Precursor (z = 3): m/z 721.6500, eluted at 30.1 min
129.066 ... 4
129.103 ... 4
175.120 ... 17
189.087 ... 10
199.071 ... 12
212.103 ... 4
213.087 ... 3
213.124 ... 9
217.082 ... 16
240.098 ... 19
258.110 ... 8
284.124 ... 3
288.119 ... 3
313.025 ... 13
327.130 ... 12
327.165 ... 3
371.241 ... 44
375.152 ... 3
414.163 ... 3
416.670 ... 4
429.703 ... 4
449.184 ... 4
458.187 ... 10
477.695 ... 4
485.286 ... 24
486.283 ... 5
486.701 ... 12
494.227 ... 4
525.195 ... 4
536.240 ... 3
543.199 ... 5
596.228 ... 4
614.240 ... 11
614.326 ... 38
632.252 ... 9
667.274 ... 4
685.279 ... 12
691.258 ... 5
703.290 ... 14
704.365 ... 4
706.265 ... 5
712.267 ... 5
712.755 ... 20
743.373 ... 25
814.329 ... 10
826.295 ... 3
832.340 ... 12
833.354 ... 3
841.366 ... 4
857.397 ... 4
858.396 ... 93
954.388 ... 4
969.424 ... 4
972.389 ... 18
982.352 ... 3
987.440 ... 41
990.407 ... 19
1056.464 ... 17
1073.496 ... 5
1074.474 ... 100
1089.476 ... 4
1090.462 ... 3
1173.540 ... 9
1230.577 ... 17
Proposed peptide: EQSSEAAETGVSEN(deam)EENPVR
Est. probability: 0.99
Modifications: deamidation on N14; Elemental formula: C85H135N25O41; Calculated monoisotopic mass: 2161.9247 Da; Intensity explained: 81%; Bond coverage: 14 of 19; Source protein: Sister chromatid cohesion protein PDS5 homolog A (PDS5A, Q29RF7); Precursor neutral mass: 2161.928 Da; Residues the ladder does not order: E1-Q2, S3-A6, P18-V19
Ions assigned:
- 175.120: y1
- 189.087: int SE-28
- 199.071: int SE-18
- 212.103: int NP
- 217.082: int SE
- 240.098: b2-18
- 258.110: b2
- 288.119: int SEA
- 327.130: b3-18
- 371.241: y3
- 375.152: int SSEA
- 414.163: b4-18
- 429.703: y7^2
- 485.286: y4
- 494.227: y8^2
- 543.199: b5-18
- 614.240: b6-18
- 614.326: y5
- 632.252: b6
- 685.279: b7-18
- 703.290: b7
- 743.373: y6
- 814.329: b8-18
- 832.340: b8
- 841.366: y7-17
- 857.397: y16-18^2
- 858.396: y7
- 969.424: y8-18
- 972.389: b10-18
- 987.440: y8
- 990.407: b10
- 1056.464: y9-18
- 1074.474: y9
- 1089.476: b11
- 1173.540: y10
- 1230.577: y11

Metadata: Sample origin: Homo sapiens. Proteins were digested with trypsin. The spectra were recorded with HCD fragmentation.